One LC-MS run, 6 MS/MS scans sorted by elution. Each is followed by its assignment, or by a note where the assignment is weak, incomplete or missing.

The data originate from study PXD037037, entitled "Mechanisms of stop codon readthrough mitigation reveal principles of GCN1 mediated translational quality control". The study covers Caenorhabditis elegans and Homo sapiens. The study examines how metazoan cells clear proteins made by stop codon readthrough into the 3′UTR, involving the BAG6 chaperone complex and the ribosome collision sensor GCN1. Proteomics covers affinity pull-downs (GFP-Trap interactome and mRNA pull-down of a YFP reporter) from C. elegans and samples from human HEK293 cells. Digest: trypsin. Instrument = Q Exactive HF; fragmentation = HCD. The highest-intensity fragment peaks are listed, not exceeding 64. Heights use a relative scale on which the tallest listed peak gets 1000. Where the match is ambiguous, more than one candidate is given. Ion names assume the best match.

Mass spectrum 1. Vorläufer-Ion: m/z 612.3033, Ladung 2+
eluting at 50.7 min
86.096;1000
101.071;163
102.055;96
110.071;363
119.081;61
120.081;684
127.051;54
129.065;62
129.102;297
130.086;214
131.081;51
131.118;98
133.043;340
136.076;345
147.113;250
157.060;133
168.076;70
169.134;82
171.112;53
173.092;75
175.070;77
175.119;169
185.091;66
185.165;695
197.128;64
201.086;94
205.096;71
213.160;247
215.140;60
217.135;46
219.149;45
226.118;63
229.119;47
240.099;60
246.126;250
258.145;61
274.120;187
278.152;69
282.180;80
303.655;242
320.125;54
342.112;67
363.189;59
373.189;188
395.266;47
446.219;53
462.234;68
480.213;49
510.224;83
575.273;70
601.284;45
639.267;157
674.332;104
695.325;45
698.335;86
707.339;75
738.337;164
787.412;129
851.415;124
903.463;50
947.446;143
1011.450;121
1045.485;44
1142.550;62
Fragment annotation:
| m/z | ion |
|---|---|
| 147.113 | y1 +K |
| 363.189 | y3 +SE |
| 510.224 | y4 +M[+15.9949] |
| 639.267 | y5 +E |
| 738.337 | y6 +V |
| 851.415 | y7 +L |
| 1011.450 | y8 +C[+57.0215] |
| 213.160 | b2 +VL |
| 373.189 | b3 +C[+57.0215] |
| 129.102 | y1-H2O |
| 130.086 | y1-NH3 |
| 258.145 | y2-H2O |
| 674.332 | y6-CH4SO |
| 947.446 | y8-CH4SO |
| 185.165 | a2 |
| 86.096 | imm(L/I) |
| 102.055 | imm(E) |
| 133.043 | imm(C(cam)) |
Top candidate: VLC[+57.0215]LVEM[+15.9949]SEK
Probability correct: 0.99
Mods: carbamidomethylation on C3 and oxidation on M7; Formula: C51H90N12O18S2; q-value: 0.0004

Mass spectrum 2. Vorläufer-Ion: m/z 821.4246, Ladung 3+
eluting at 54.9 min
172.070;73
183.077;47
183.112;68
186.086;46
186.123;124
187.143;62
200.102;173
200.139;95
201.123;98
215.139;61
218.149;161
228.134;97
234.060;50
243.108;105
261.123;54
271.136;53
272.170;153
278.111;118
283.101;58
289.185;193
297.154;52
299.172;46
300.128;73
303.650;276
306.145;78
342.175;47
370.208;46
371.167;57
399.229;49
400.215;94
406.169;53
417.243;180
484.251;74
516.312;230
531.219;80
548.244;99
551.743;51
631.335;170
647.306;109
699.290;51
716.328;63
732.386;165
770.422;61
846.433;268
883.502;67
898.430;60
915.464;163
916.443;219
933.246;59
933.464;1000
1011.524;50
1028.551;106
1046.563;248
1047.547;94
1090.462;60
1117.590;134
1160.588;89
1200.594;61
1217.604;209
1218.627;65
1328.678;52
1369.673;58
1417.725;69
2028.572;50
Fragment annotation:
| m/z | ion |
|---|---|
| 218.149 | y2 +AK |
| 289.185 | y3 +A |
| 417.243 | y4 +Q |
| 516.312 | y5 +V |
| 631.335 | y6 +D |
| 732.386 | y7 +T |
| 846.433 | y8 +N |
| 1160.588 | y11 +NLS |
| 1217.604 | y12 +G |
| 306.145 | b3 +AAY |
| 548.244 | b5 +NQ |
| 647.306 | b6 +V |
| 933.464 | b8 +K[+57.0215]T |
| 1046.563 | b9 +I |
| 1117.590 | b10 +A |
| 200.139 | y2-H2O |
| 201.123 | y2-NH3 |
| 400.215 | y4-NH3 |
| 1200.594 | y12-NH3 |
| 531.219 | b5-NH3 |
| 915.464 | b8-H2O |
| 916.443 | b8-NH3 |
| 1028.551 | b9-H2O |
| 172.070 | int. GN |
| 186.086 | int. QG |
| 187.143 | int. TI-CO |
| 200.102 | int. AQ |
| 215.139 | int. TI |
| 228.134 | int. QV |
| 243.108 | int. NQ |
| 278.111 | int. YN |
| 299.172 | int. VQA |
| 300.128 | int. QGN |
| 342.175 | int. NQV |
| 370.208 | int. IAQG |
| 371.167 | int. AQGN |
| 406.169 | int. YNQ |
Top candidate: AAYNQVK[+57.0215]TIAQGNLSNTDVQAAK
Probability correct: 0.70

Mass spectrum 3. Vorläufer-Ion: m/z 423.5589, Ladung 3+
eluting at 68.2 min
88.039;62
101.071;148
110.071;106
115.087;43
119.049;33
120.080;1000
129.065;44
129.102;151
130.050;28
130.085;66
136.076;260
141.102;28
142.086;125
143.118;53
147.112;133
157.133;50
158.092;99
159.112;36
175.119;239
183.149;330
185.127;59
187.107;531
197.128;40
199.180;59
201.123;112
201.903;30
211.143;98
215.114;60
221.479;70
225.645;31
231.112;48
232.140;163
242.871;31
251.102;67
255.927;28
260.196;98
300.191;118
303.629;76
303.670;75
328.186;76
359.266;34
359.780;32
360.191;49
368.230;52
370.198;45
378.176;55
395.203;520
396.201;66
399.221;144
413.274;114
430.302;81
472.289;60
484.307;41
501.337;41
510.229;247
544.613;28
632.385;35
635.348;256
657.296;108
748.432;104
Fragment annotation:
| m/z | ion |
|---|---|
| 175.119 | y1 +R |
| 232.140 | y2 +G |
| 395.203 | y3 +Y |
| 510.229 | y4 +D |
| 657.296 | y5 +F |
| 300.191 | b2 +LK[+58.0055] |
| 413.274 | b3 +L |
| 484.307 | b4 +A |
| 158.092 | y1-NH3 |
| 215.114 | y2-NH3 |
| 378.176 | y3-NH3 |
| 142.086 | b2-NH3^2 |
| 157.133 | int. LA-CO |
| 185.127 | int. LA |
| 88.039 | imm(D) |
| 101.071 | imm(Q) |
| 120.080 | imm(F) |
| 136.076 | imm(Y) |
Top candidate: LK[+58.0055]LAQFDYGR
Probability correct: 0.75

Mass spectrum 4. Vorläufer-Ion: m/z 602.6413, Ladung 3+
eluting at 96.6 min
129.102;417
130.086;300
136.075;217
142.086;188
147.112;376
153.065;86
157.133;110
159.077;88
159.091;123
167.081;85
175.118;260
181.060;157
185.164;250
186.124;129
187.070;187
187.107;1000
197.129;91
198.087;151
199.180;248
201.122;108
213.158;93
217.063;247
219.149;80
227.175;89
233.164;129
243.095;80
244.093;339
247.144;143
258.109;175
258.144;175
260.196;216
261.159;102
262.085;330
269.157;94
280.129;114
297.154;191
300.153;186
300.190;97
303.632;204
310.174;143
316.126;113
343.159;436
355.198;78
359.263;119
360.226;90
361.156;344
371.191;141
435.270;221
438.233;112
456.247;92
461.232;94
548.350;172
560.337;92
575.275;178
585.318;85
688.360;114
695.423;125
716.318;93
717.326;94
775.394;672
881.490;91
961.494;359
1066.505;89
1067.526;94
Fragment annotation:
| m/z | ion |
|---|---|
| 147.112 | y1 +K |
| 187.107 | y3^2 +PE |
| 575.275 | y5 +DS |
| 186.124 | b2 +KG |
| 167.081 | b3^2 +M[+15.9949] |
| 129.102 | y1-H2O |
| 130.086 | y1-NH3 |
| 258.144 | y2-H2O |
| 355.198 | y3-H2O |
Top candidate: KGM[+15.9949]LVKQSNVEDSPEK as its M+1 isotope
Probability correct: 0.25

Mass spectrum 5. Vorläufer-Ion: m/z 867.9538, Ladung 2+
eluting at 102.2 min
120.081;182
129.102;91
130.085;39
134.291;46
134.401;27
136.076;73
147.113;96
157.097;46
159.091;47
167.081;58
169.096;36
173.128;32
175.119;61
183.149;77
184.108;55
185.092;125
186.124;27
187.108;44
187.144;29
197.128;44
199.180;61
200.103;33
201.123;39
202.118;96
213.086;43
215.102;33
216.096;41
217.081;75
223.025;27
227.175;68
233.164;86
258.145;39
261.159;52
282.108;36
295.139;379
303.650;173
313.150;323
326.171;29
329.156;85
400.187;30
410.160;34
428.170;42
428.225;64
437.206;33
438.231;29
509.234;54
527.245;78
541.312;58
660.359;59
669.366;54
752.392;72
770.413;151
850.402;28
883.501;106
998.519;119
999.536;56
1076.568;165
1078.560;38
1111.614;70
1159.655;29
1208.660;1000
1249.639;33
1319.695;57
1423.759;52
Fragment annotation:
| m/z | ion |
|---|---|
| 175.119 | y1 +R |
| 329.156 | y3 +N[-17.0265]G |
| 428.225 | y4 +V |
| 541.312 | y5 +L |
| 669.366 | y6 +Q |
| 770.413 | y7 +T |
| 883.501 | y8 +L |
| 998.519 | y9 +D |
| 1111.614 | y10 +I |
| 1208.660 | y11 +P |
| 1423.759 | y13 +SQ |
| 215.102 | b2 +VD |
| 527.245 | b5 +PSQ |
| 1319.695 | y12-NH3 |
| 660.359 | y12-NH3^2 |
| 509.234 | b5-H2O |
| 187.108 | a2 |
| 157.097 | int. PS-CO |
| 167.081 | int. PS-H2O |
| 185.092 | int. PS |
| 213.086 | int. DP |
| 216.096 | int. SQ |
| 295.139 | int. PSQ-H2O |
| 313.150 | int. PSQ |
| 326.171 | int. PID |
| 438.231 | int. QLVN[-17.0265] |
Top candidate: VDPSQPIDLTQLVN[-17.0265]GR
Probability correct: 0.70

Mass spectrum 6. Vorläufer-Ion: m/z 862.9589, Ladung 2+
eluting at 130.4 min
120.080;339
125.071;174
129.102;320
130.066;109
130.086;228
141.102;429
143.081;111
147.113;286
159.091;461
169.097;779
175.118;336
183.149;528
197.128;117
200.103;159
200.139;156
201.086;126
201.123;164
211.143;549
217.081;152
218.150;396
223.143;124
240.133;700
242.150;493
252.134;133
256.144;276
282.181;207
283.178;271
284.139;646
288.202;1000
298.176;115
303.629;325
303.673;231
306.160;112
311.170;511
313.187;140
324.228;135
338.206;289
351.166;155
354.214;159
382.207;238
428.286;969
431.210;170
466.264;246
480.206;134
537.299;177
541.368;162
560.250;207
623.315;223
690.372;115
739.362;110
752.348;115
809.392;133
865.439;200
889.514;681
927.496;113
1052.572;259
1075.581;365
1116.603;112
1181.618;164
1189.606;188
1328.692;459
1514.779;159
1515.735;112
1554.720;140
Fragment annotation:
| m/z | ion |
|---|---|
| 175.118 | y1 +R |
| 288.202 | y2 +I |
| 889.514 | y7 |
| 1052.572 | y8 +Y |
| 1181.618 | y9 +Q[+0.9840] |
| 1328.692 | y10 +F |
| 1514.779 | y11 +W |
| 211.143 | b2 +IP |
| 183.149 | a2 |
| 324.228 | int. PII |
| 431.210 | int. PWF |
| 560.250 | int. PWFQ[+0.9840] |
| 120.080 | imm(F) |
| 159.091 | imm(W) |
Top candidate: IPWFQ[+0.9840]YPIIYDIR
Probability correct: 0.99
Mods: deamidation on Q5; Formula: C87H121N17O20; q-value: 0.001